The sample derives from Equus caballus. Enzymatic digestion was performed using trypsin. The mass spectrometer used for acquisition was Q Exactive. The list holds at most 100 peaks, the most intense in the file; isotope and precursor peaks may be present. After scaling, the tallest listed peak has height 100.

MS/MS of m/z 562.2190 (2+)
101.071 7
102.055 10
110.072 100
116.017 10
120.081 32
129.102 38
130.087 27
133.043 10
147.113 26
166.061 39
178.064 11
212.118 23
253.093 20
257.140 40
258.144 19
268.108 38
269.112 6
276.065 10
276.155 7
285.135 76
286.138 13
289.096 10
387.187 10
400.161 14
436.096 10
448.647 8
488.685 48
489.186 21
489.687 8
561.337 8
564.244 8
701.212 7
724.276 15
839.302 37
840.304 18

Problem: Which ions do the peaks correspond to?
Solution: [(147.113, "y(1)"), (276.155, "y(2)"), (564.244, "y(4)"), (724.276, "y(5)"), (839.302, "y(6)"), (488.685, "y(7)^2"), (285.135, "b(2)"), (400.161, "b(3)"), (129.102, "y(1)-H2O"), (130.087, "y(1)-NH3"), (258.144, "y(2)-H2O"), (387.187, "y(3)-NH3"), (257.140, "a(2)"), (253.093, "internal-HD"), (276.065, "internal-DC[Carbamidomethyl]"), (289.096, "internal-C[Carbamidomethyl]Q"), (436.096, "internal-DC[Carbamidomethyl]C[Carbamidomethyl]"), (101.071, "imm. Q"), (102.055, "imm. E"), (110.072, "imm. H"), (120.081, "imm. F"), (133.043, "imm. C(cam)"), (286.138, "b(2) iso1"), (489.186, "y(7)^2 iso1"), (489.687, "y(7)^2 iso2"), (840.304, "y(6) iso1")]

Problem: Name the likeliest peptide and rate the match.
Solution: FHDC[Carbamidomethyl]C[Carbamidomethyl]QEK
Estimated confidence: 0.99

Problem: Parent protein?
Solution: Vitamin D-binding protein (GC, F6T0P6), residues 310 to 317.

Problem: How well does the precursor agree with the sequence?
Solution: Taking 562.2184 as the calculated m/z, the error equals +1.1 ppm.